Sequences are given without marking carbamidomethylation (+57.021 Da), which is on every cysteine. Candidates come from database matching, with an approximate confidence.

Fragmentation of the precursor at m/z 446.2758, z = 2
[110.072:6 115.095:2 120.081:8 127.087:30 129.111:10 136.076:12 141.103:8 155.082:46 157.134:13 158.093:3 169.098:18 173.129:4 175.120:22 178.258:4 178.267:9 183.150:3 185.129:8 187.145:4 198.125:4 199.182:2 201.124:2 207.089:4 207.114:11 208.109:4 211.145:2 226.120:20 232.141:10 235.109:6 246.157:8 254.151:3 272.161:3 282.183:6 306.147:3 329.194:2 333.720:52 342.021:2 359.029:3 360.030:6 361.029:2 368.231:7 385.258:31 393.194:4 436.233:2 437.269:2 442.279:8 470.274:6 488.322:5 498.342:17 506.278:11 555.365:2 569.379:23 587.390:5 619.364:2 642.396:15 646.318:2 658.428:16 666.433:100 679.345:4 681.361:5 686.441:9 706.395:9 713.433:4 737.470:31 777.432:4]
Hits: {"GPAPAIPLR": "99%"}
PTMs: none | Chemical formula: C41H70N12O10 | Mass error: +3.7 ppm | Intensity explained: 62% | Bonds covered: 6 of 8 | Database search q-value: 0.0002 | From protein: Acetyltransferase protein (RHE_CH03346, Q2K4X7) | Residues: 263-271 | Species: Rhizobium etli | Order taken from the database: G1-P2, P7-L8
Labelled peaks:
- a2, 127.087
- internal PA-CO, 141.103
- b2, 155.082
- y1-NH3, 158.093
- internal PA, 169.098
- y1, 175.120
- internal IP-CO, 183.150
- a3, 198.125
- b3-H2O, 208.109
- internal IP, 211.145
- b3, 226.120
- internal PAI, 282.183
- y6²⁺, 333.720
- y3-NH3, 368.231
- y3, 385.258
- precursor-H2O²⁺, 437.269
- y4, 498.342
- y5, 569.379
- y6, 666.433
- y7, 737.470
Likely also present: LASIIAM(ox)R, 2+, precursor 445.76. Ions: b2 185.129, b3 272.161, y3 393.194, y4 506.278, y5 619.364, y6 706.395, y7 777.432

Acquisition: Species: Rhizobium etli CFN 42. Experimental condition: strain: CFN42; material: bacteroids from root nodules; setting: symbiosis with Phaseolus vulgaris; time: 18 days post-inoculation. Digestion enzyme: trypsin. Precursors were fragmented using HCD; instrument: LTQ.